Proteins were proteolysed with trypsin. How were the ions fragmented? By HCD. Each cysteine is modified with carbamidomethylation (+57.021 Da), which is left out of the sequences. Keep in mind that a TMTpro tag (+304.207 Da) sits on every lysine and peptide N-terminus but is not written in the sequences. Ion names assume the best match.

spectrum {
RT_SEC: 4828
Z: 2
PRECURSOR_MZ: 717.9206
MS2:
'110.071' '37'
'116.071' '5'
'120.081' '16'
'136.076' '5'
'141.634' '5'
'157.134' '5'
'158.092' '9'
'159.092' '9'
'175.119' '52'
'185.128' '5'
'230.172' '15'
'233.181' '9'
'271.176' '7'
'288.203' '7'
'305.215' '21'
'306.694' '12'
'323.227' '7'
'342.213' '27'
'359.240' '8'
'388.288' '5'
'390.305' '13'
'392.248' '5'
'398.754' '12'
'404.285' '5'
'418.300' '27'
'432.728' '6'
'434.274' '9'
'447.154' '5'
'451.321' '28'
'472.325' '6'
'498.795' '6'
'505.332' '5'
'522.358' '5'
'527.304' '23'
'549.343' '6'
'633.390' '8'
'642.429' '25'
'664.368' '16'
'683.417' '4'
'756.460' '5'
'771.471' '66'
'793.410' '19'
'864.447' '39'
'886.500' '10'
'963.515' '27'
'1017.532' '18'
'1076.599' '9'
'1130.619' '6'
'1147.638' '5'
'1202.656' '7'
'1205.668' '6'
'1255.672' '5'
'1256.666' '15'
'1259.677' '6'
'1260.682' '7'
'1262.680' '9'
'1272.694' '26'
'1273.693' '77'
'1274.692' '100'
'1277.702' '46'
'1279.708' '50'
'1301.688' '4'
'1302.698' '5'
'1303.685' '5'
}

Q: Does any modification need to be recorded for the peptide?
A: The answer is no.

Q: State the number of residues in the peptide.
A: Number of residues: 10.

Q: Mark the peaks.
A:
y1 +R 175.119
y2 +L 288.203
y3 +A 359.240
y4 +L 472.325
y6 +AV 642.429
y7 +E 771.471
y8 +D 886.500
y9 +M 1017.532
b1 +L 418.300
b2 +M 549.343
b3 +D 664.368
b4 +E 793.410
b5 +A 864.447
b6 +V 963.515
b7 +L 1076.599
b8 +A 1147.638
y1-NH3 158.092
y2-NH3 271.176
y3-NH3 342.213
a1 390.305
int MDEA 447.154
intact tag 305.215

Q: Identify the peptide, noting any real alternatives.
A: LMDEAVLALR
Certainty: 99%

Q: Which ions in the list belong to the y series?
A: y1, y2, y3, y4, y6, y7, y8 and y9.